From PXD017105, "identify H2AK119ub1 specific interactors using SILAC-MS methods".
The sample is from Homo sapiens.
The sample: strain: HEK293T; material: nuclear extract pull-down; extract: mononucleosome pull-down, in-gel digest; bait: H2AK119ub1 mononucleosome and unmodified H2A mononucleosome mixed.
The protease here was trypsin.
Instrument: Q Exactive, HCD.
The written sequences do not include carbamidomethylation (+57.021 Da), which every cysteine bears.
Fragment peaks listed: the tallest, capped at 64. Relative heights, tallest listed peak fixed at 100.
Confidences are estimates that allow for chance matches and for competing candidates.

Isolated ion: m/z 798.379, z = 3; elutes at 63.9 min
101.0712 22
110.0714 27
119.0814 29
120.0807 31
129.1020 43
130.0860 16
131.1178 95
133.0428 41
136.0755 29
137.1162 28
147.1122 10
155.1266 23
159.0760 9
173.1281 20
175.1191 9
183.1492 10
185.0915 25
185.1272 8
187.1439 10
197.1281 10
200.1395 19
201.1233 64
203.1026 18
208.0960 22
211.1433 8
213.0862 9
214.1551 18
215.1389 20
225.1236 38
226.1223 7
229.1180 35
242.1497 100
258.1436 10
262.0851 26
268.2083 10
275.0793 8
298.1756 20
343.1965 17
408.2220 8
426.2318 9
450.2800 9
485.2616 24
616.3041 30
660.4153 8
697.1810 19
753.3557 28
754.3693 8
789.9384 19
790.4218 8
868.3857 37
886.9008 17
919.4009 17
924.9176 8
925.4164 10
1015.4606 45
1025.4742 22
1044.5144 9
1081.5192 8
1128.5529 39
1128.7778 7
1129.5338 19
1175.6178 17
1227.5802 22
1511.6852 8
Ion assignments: y(1) 155.13 | y(2) 268.21 | y(4) 485.26 | y(5) 616.30 | y(6) 753.36 | y(7) 868.39 | y(8) 1015.46 | y(9) 1128.55 | b(2) 242.15 | b(3) 343.20 | y(1)-18 137.12 | b(2)-17 225.12 | b(4)-18 426.23 | a(2) 214.16 | imm(Q) 101.07 | imm(H) 110.07 | imm(F) 120.08 | imm(C(cam)) 133.04
Potential peptides:
  LQTTLTCNSM[+15.9949]VLFDHMGCLK[+8.0142] (secure, 99%)
Mods: oxidation on M10 and a heavy SILAC label on K20
Calculated monoisotopic mass: 2392.1139 Da
Taxon: Homo sapiens
Measured neutral mass: 2392.115 Da
Order not shown by the fragments: L1-Q2, T4-V11, G17-C18